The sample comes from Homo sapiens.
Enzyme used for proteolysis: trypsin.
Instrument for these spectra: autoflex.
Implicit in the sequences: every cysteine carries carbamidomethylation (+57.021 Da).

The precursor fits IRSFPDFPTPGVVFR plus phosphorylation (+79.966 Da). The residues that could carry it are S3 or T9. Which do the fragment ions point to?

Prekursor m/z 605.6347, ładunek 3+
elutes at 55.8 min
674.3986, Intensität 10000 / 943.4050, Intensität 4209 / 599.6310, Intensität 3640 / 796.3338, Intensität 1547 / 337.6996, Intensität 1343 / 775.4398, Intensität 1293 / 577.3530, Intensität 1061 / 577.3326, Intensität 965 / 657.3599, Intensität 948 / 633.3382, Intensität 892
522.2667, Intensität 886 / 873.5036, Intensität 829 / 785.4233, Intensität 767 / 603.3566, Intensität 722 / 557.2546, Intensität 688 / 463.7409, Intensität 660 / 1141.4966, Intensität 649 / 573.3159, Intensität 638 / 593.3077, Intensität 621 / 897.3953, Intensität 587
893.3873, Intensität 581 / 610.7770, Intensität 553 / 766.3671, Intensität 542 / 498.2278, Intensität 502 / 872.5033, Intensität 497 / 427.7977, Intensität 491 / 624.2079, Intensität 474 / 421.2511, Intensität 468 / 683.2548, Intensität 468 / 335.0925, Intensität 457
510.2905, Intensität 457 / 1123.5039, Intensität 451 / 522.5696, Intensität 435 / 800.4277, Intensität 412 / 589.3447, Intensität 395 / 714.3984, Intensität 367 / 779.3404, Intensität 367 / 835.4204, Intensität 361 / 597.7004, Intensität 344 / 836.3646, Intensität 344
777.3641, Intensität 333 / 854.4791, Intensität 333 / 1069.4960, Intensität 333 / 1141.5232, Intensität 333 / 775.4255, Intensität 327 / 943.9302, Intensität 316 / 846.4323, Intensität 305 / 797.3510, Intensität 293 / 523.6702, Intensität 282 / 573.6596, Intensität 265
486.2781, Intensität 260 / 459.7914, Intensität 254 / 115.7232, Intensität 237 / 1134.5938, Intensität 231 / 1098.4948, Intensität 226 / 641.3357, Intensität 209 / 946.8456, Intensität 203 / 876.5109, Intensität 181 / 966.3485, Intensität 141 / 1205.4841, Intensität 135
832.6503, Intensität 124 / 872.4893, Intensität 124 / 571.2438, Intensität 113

Localization to S3 is in line with y7 at 775.4398, b6 at 796.3338 and b7 at 943.4050; localization to T9 is not. The peptide is IRS[+79.9663]FPDFPTPGVVFR; the site is S3.

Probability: 0.99
Peak identities:
y6: 674.40
b7: 943.41
p-H2O^3+: 599.63
b6: 796.33
y6^2+: 337.70
y7: 775.44
y5: 577.35
y6-NH3: 657.36
b9-H3PO4^2+: 522.27
b9: 1141.50
b10-H2O^2+: 610.78
y8: 872.50
y3: 421.25
y9^2+: 510.29
b9-H2O: 1123.50
y8-H2O: 854.48
b4-H3PO4: 486.28
y10: 1134.59